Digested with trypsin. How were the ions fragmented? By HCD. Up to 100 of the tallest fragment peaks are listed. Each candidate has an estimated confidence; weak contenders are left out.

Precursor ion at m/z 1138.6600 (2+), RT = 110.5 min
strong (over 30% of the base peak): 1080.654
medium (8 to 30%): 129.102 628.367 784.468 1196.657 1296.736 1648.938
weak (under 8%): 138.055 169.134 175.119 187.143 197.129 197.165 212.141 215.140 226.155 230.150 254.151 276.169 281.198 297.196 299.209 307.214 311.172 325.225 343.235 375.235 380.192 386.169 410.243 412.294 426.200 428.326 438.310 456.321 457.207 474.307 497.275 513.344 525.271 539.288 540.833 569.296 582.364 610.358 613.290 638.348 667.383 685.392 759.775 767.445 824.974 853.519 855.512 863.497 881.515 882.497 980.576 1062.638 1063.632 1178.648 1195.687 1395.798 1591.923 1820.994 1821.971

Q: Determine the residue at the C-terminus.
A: Arginine, written R.

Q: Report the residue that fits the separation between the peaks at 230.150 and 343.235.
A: The two peaks differ by 113.085; this matches leucine or isoleucine (L/I), residue mass 113.084.

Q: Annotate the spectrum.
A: 1080.654 -> y10, 784.468 -> y7, 1196.657 -> b12, 628.367 -> b6, 1296.736 -> y12, 1648.938 -> y16, 855.512 -> y8, 824.974 -> y16^2, 1395.798 -> y13, 1195.687 -> y11, 1063.632 -> b11-18, 175.119 -> y1, 375.235 -> y3, 980.576 -> b10, 1591.923 -> y15, 1178.648 -> b12-18, 881.515 -> b9, 610.358 -> b6-18, 474.307 -> y4, 456.321 -> b4, 215.140 -> TL internal, 428.326 -> a4, 343.235 -> b3, 1820.994 -> y18, 513.344 -> b5, 311.172 -> PNV internal, 853.519 -> a9, 276.169 -> y2, 230.150 -> b2, 685.392 -> b7, 226.155 -> PK internal, 254.151 -> GPV internal, 325.225 -> b3-18, 1062.638 -> y10-18, 438.310 -> b4-18, 882.497 -> y17^2, 638.348 -> b13-18^2, 187.143 -> TL-28 internal, 169.134 -> PV-28 internal, 197.129 -> PV internal, 667.383 -> b7-18, 767.445 -> y7-17, 212.141 -> b2-18, 410.243 -> PNVV internal, 297.196 -> PKA internal, 863.497 -> b9-18

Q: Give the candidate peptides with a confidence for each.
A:
* KTLLGDGPVVTDPKAPNVVVTR (90%)

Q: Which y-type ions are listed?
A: y1, y2, y3, y4, y7, y8, y10, y11, y12, y13, y15, y16, y17 and y18.